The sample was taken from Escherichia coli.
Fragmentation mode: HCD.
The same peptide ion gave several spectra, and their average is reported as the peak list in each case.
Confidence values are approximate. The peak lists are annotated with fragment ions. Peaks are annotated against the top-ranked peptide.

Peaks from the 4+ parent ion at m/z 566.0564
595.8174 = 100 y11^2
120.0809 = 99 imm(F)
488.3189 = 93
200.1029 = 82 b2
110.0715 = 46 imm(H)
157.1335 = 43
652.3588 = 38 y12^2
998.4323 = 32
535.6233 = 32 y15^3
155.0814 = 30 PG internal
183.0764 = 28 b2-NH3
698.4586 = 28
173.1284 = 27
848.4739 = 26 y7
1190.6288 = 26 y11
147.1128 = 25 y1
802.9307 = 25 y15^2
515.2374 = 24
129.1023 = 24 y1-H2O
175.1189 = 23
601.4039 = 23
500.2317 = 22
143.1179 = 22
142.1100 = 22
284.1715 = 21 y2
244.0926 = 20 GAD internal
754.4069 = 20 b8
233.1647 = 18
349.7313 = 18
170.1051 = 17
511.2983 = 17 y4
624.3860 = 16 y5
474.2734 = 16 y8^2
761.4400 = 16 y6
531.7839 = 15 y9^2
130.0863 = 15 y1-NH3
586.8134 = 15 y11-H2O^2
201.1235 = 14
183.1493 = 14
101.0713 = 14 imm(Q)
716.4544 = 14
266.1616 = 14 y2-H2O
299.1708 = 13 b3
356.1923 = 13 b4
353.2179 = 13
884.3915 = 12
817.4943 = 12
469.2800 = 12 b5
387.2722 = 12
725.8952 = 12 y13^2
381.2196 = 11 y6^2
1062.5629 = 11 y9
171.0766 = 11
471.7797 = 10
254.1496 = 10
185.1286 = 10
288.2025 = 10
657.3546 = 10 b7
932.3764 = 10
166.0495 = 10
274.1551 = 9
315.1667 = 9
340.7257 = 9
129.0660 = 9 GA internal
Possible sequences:
  AQVGITSPGFIGADVSHLNLHK 99%
Matched intensity: 59% | Bond coverage: 17 of 21 | Organism: Escherichia coli | Order taken from the database: A1-Q2, T6-S7, G12-A13, N19-L20